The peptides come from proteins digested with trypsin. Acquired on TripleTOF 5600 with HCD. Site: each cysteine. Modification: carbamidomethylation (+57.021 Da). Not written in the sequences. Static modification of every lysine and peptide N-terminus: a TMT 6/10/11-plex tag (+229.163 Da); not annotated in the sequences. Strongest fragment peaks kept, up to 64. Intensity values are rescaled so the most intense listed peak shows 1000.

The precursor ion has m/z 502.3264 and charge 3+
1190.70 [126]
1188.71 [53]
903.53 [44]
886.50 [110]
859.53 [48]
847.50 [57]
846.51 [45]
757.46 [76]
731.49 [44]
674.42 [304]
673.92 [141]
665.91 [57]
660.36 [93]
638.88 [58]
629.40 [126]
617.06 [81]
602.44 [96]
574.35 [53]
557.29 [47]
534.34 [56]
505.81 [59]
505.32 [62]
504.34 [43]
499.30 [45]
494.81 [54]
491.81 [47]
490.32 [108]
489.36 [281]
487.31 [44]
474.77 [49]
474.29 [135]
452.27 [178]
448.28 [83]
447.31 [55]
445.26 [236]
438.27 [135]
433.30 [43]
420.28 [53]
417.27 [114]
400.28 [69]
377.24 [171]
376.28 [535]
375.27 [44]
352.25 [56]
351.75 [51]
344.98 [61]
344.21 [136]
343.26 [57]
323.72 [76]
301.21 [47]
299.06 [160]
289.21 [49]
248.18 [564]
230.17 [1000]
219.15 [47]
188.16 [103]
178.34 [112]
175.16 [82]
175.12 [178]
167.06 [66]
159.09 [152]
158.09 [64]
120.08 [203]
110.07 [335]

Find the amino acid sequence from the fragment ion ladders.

The neutral mass of the precursor (m/z 502.3264, 3+) is 1503.957 Da.

y ladder (C-terminus first), start = water + proton (19.018):
y1 376.28: +357.26 = K(+229.16)
y2 489.36: +113.08 = L/I
y3 602.44: +113.08 = L/I
y4 731.49: +129.05 = E
Remainder from the last y ion to MH+: 773.47 = a gap, left open

Here is the b series, read from the N-terminus and starting from a proton (1.007):
b1 377.24: +376.23 = F with the terminal +229.16
b2 490.32: +113.08 = L/I
b 903.53: +413.21 = a gap, left open
Last b ion to whole peptide (MH+, less water): 583.42 = a gap, left open

From b 490.32, y 731.49 and the neutral mass: 284.16 = a gap (could be Q + R, in either order)

From these steps alone: FL<284.16>ELLK. I and L are not distinguished.

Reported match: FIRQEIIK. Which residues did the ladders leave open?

284.16 Da is RQ, whose residues add up to 284.160.
The whole peptide comes to 1503.954 Da, against 1503.957 measured.

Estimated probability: 0.99
What each peak is: whole tag (230.17), y1 (376.28), y2 (489.36), Imm-F (120.08), b5++ (452.27), b1 (377.24), b3-NH3 (629.40), b5-NH3 (886.50), b2 (490.32), y3 (602.44), b3++ (323.72), b4-NH3 (757.46), b5 (903.53), y4 (731.49)